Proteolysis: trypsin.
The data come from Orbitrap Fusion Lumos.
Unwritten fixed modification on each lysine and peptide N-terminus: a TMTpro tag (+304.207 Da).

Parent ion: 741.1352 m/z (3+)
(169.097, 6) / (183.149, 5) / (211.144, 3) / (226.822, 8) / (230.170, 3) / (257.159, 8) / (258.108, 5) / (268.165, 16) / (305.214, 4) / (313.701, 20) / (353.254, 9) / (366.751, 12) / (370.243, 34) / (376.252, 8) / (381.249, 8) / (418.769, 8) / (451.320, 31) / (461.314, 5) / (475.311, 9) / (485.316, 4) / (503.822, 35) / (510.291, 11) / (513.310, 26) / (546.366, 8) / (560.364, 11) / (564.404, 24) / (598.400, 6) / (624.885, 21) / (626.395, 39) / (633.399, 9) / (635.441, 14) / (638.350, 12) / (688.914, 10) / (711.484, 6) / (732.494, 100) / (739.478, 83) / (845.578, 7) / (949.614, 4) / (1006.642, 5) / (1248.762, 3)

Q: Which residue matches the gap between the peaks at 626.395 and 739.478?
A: For a gap of 113.083, the match is leucine or isoleucine (L/I), with residue mass 113.084.

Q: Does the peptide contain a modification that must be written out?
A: No, there is none to report.

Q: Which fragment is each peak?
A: y1 451.320, y2 564.404, y3 635.441, y4 732.494, y4++ 366.751, y5 845.578, b1 376.252, b2 513.310, b2++ 257.159, b3 626.395, b3++ 313.701, b4 739.478, b4++ 370.243, b5++ 418.769, b6 949.614, b6++ 475.311, b7 1006.642, b7++ 503.822, b8++ 560.364, b9 1248.762, b9++ 624.885, b10++ 688.914, a2 485.316, a3 598.400, a4 711.484, int(PA) 169.097, int(LP-CO) 183.149, int(LP) 211.144, int(EQ) 258.108, int(PLG) 268.165, int(LPLG) 381.249, int(PLGIE) 510.291, int(PLGIEQ) 638.350, whole tag 305.214

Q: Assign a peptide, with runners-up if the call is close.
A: AHLLPLGIEQLPALK [99%]

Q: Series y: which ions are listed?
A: y1, y2, y3, y4 and y5.

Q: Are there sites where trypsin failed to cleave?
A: No site was missed.

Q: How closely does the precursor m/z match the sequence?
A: m/z (calc) = 741.1358; error = -0.8 ppm.